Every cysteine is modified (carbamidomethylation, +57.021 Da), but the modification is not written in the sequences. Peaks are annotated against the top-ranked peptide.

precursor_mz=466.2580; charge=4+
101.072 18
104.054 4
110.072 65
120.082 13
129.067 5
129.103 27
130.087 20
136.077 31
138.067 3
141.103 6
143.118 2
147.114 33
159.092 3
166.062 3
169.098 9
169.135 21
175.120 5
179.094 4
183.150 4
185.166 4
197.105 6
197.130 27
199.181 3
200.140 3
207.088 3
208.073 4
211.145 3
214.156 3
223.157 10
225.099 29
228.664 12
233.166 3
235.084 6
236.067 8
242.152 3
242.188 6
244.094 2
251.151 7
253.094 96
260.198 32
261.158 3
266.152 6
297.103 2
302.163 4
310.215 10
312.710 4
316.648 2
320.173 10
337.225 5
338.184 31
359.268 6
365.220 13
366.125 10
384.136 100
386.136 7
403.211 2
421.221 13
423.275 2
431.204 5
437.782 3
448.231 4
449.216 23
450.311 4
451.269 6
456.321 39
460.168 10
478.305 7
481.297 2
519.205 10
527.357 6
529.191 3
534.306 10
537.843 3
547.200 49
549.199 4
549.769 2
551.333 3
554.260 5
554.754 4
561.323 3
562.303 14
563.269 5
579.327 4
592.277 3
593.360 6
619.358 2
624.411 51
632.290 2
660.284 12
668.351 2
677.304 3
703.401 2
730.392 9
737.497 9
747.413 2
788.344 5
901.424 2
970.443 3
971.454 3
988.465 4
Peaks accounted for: y1 +K = 147.114, y2 +L = 260.198, y3 +V = 359.268, y4 +P = 456.321, y4++ = 228.664, y5 +A = 527.357, y6 +P = 624.411, y6++ = 312.710, y7 +I = 737.497, y8++ +H = 437.782, y9++ +S = 481.297, y10++ +L = 537.843, b2 +DH = 253.094, b3 +M = 384.136, b4 +Y = 547.200, b5 +L = 660.284, b6 +Q = 788.344, b7 +L = 901.424, b8 +S = 988.465, b9++ +H = 563.269, y1-H2O = 129.103, y1-NH3 = 130.087, y2-H2O = 242.188, y11-NH3++ = 593.360, b2-H2O = 235.084, b3-H2O = 366.125, b4-H2O = 529.191, b8-H2O = 970.443, b9-H2O++ = 554.260, b9-NH3++ = 554.754, a2 = 225.099, a4 = 519.205, a5 = 632.290, int PA-CO = 141.103, int PA = 169.098, int PV-CO = 169.135, int IP-CO = 183.150, int PV = 197.130, int IP = 211.145, int LQ-CO = 214.156, int HI-CO = 223.157, int LQ = 242.152, int HI = 251.151, int PAP = 266.152, int PVL = 310.215, int LSH-H2O = 320.173, int LSH = 338.184, int PAPV = 365.220, int LSHI = 451.269, int PAPVL = 478.305, immonium Q = 101.072, immonium M = 104.054, immonium H = 110.072, immonium Y = 136.077, b8-H2O isotope = 971.454
Top candidate: DHMYLQLSHIPAPVLK
Posterior probability: 0.99
Could also be: none found
Molecular formula: C86H136N22O22S | Error: +5.8 ppm | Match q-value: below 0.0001 | Protein: Succinate dehydrogenase [ubiquinone] flavoprotein subunit, mitochondrial (SDH12, Q5A1E8) | Position in protein: 355-370 | Protein's organism: Candida albicans | Residues the ladder does not order: D1-H2

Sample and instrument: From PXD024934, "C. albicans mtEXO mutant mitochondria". Sample source (organism): Candida albicans. Sample conditions: material: isolated mitochondria; extract: FASP trypsin digest. Digested with trypsin. Instrument used: LTQ Orbitrap Elite. Fragmentation used: HCD.